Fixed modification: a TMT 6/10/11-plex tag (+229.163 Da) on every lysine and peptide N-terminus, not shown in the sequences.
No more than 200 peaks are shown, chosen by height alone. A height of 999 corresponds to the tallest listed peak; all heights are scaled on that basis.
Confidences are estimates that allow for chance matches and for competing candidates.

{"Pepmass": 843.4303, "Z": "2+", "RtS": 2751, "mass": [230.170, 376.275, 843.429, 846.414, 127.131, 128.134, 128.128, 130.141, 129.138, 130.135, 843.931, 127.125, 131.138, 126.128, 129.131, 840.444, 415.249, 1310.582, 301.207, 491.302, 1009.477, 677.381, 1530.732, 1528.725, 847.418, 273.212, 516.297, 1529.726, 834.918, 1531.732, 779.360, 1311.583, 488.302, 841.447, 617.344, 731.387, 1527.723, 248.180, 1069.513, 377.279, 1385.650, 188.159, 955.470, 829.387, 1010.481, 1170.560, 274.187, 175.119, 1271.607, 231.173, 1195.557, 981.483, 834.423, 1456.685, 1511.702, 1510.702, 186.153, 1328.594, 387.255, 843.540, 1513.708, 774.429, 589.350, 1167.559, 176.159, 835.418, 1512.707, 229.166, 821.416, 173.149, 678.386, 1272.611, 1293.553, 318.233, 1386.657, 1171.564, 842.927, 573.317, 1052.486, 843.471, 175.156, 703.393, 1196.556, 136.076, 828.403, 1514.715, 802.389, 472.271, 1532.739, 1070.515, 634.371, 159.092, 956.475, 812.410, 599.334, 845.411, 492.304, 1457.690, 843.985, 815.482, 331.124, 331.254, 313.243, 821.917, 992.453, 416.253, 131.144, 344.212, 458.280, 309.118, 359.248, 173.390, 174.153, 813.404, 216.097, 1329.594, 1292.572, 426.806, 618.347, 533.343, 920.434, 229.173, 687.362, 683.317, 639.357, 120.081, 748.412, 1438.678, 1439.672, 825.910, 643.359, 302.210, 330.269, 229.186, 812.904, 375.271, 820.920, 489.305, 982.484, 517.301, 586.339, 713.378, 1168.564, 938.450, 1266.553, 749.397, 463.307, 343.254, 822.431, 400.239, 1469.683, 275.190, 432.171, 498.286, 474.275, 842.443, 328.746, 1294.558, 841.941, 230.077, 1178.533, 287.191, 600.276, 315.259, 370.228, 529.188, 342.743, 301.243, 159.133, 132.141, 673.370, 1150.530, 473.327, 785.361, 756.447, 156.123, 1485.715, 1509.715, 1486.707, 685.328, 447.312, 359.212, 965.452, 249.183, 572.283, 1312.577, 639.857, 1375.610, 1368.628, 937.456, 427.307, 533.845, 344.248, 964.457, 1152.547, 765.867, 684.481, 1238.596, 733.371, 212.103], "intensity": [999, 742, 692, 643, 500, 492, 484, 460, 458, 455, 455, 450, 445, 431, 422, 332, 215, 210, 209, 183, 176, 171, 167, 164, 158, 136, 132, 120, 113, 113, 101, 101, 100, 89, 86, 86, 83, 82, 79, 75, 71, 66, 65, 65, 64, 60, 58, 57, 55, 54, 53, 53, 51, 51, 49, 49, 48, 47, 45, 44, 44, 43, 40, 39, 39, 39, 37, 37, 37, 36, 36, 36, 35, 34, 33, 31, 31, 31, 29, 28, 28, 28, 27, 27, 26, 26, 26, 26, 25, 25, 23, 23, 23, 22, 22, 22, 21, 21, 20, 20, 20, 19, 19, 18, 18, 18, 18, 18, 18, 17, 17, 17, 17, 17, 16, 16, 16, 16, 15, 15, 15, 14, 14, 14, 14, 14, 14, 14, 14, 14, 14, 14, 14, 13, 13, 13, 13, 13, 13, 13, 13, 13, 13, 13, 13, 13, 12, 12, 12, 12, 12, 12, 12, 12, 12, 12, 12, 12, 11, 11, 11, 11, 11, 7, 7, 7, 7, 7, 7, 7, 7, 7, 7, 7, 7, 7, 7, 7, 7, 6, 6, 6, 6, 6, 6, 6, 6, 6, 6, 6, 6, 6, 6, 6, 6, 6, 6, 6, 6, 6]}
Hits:
- ANTTNDYWDK	confident, 99%
Modifications: only the fixed ones
Elemental formula: C69[13C]8H114N16[15N]2O24
Theoretical neutral mass: 1684.8462 Da
Precursor error: -0.1 ppm
Share of listed intensity explained: 82%
Cleavages seen: 9 of 9
Neutral mass: 1684.846 Da
Order not fixed by the main ion series: none
Marked peaks:
230.170 whole tag
376.275 y1
843.429 p^2+
846.414 b6
127.131 tag reporter
128.134 tag reporter
128.128 tag reporter
130.141 tag reporter
129.138 tag reporter
130.135 tag reporter
843.931 p^2+ iso1
127.125 tag reporter
131.138 tag reporter
126.128 tag reporter
129.131 tag reporter
840.444 y4
415.249 b2
1310.582 b9
301.207 b1
491.302 y2
1009.477 b7
677.381 y3
847.418 b6 iso1
273.212 a1
516.297 b3
834.918 p-NH3^2+
1311.583 b9 iso1
488.302 a3
841.447 y4 iso1
617.344 b4
731.387 b5
1069.513 y6
377.279 y1 iso1
1385.650 y9
955.470 y5
829.387 b6-NH3
1010.481 b7 iso1
1170.560 y7
1271.607 y8
231.173 whole tag iso1
1195.557 b8
981.483 a7
834.423 p-H2O^2+
387.255 a2
589.350 a4
1167.559 a8
835.418 p-NH3^2+ iso1
678.386 y3 iso1
1272.611 y8 iso1
1293.553 b9-NH3
1386.657 y9 iso1
1171.564 y7 iso1
1052.486 y6-NH3
703.393 a5
1196.556 b8 iso1
136.076 Y immonium
828.403 b6-H2O
1070.515 y6 iso1
159.092 W immonium
956.475 y5 iso1
599.334 b4-H2O
492.304 y2 iso1
331.124 int TND
992.453 b7-NH3
416.253 b2 iso1
131.144 tag reporter
359.248 y1-NH3
216.097 int NT
1292.572 b9-H2O
618.347 b4 iso1
302.210 b1 iso1
489.305 a3 iso1
982.484 a7 iso1
517.301 b3 iso1
713.378 b5-H2O
1168.564 a8 iso1
938.450 y5-NH3
822.431 y4-H2O
432.171 int TTND
498.286 b3-H2O
474.275 y2-NH3
842.443 y4 iso2
1294.558 b9-NH3 iso1
230.077 int ND
1178.533 b8-NH3
132.141 tag reporter iso1
1312.577 b9 iso2
1368.628 y9-NH3
937.456 y5-H2O
1152.547 y7-H2O

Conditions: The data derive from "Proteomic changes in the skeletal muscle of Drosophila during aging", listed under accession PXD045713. This sample is of Drosophila melanogaster origin. Experimental condition: run type: fraction series; strain: w1118; material: thorax (skeletal muscle), male; mixed conditions: age 1 week and 8 weeks; fraction: 12. Protease for the digest: trypsin. The measurements used Orbitrap Fusion as the mass spectrometer and HCD for fragmentation.